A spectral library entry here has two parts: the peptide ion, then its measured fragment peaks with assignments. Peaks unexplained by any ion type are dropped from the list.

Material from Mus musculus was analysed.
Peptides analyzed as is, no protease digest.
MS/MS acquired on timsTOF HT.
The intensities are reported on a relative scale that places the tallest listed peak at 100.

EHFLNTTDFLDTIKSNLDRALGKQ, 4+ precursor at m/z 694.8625
375.204 11 internal FLN
414.177 47 b3
499.259 14 internal NLDR
507.784 13 y9^2+
520.288 11 y14^3+
551.308 14 y10^2+
606.843 12 y11-17^2+
615.354 42 y11^2+
641.303 23 b5
690.360 25 precursor-18^4+
690.612 100 precursor-17^4+
690.865 83 precursor-17^4+ M+1
722.418 19 y13^2+
779.931 33 y14^2+
788.429 12 y21^3+
837.445 11 y22^3+
837.783 25 y22^3+ M+1
877.460 11 b23^3+
877.789 27 b23^3+ M+1
958.421 21 b8
967.517 24 y17^2+
1068.563 15 y19^2+
1125.587 13 y20^2+
ID confidence: 99%